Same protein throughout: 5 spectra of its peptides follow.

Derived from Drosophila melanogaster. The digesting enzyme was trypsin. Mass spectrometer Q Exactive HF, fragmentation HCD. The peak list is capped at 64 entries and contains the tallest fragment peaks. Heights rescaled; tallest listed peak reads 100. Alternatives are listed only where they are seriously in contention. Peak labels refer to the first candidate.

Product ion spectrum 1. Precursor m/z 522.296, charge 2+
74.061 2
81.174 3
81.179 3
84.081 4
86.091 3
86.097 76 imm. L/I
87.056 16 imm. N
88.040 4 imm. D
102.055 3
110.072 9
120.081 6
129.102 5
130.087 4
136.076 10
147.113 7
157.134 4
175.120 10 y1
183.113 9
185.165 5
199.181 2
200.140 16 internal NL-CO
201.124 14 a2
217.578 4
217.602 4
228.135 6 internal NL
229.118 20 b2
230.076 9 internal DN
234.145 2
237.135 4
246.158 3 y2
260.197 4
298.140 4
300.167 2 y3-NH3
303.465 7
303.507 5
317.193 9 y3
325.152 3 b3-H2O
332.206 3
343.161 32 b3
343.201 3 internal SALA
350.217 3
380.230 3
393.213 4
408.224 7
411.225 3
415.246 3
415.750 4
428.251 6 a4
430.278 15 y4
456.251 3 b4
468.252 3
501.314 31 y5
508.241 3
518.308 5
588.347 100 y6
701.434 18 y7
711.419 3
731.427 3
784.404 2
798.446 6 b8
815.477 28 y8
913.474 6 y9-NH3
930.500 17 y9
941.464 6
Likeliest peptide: LDNLSALAAR
Chance of being right: 99%
Not ruled out: nothing close

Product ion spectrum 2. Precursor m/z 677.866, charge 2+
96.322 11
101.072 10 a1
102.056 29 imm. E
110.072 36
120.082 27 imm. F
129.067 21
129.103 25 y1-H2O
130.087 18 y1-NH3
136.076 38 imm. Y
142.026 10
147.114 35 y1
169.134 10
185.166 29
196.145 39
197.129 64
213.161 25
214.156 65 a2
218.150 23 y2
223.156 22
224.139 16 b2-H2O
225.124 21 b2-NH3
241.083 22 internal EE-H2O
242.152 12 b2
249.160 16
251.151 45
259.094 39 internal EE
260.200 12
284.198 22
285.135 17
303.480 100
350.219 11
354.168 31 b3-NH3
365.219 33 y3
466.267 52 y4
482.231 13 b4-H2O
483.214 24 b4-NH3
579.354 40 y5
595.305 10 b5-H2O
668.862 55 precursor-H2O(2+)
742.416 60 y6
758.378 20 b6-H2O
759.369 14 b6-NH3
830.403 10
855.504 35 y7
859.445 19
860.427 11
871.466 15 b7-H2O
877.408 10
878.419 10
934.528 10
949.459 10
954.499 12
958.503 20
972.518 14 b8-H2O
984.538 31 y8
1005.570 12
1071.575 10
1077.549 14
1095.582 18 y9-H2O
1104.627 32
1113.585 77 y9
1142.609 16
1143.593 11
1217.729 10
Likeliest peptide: QIEELYLTFAK
Chance of being right: 99%
Not ruled out: nothing close

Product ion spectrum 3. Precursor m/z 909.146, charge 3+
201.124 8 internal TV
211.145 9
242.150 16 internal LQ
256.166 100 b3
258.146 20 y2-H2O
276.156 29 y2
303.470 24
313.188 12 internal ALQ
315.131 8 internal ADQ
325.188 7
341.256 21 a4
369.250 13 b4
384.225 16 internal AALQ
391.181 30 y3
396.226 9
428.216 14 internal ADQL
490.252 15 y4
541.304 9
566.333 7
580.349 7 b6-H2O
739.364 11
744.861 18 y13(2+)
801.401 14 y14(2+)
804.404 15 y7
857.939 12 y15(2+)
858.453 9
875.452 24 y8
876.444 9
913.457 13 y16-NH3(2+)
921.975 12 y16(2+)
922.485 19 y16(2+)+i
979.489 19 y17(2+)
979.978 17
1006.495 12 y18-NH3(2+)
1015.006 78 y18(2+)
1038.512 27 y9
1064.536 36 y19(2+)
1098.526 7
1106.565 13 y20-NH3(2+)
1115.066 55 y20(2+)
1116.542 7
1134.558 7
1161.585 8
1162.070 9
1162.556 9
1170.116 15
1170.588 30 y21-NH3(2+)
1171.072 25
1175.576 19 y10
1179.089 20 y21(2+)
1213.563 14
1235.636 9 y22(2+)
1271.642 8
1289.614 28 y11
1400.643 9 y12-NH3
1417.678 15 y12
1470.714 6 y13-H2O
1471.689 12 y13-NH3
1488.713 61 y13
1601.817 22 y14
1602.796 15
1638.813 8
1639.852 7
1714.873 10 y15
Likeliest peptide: IAALQTVADQLIAQNHYASNLVDEK
Chance of being right: 99%
Not ruled out: nothing close

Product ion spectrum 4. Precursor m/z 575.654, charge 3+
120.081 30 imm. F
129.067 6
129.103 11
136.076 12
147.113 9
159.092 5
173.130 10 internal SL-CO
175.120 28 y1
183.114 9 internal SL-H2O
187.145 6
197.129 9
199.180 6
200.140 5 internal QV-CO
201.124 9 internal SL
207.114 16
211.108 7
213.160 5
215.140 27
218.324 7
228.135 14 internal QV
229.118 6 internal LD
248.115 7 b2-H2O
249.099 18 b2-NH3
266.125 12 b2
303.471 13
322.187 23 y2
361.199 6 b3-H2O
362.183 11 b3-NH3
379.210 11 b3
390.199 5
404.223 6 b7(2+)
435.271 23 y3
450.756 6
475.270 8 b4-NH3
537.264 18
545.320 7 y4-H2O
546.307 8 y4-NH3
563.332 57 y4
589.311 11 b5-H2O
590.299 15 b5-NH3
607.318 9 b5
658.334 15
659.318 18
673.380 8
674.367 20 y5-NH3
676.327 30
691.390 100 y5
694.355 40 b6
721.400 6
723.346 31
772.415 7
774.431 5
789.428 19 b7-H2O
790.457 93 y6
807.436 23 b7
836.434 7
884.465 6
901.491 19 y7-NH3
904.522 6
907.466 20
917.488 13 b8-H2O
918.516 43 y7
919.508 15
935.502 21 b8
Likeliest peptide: QHLLDSLQVQQLFR
Chance of being right: 99%
Not ruled out: nothing close

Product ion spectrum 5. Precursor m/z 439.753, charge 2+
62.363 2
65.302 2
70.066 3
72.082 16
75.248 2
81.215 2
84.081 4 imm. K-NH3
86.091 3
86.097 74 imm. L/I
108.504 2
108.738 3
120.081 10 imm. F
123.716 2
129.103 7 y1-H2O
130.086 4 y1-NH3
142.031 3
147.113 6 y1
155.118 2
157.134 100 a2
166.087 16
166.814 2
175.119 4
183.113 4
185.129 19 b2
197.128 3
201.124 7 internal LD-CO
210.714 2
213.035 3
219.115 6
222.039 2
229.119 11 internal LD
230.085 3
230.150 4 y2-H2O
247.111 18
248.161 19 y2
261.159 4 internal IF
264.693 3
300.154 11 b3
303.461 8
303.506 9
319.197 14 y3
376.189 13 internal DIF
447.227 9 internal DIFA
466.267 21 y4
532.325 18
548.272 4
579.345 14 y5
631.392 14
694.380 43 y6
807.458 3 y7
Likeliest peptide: ALDIFATK
Chance of being right: 99%
Not ruled out: nothing close

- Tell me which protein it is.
  Spectrin alpha chain (alpha-Spec, P13395).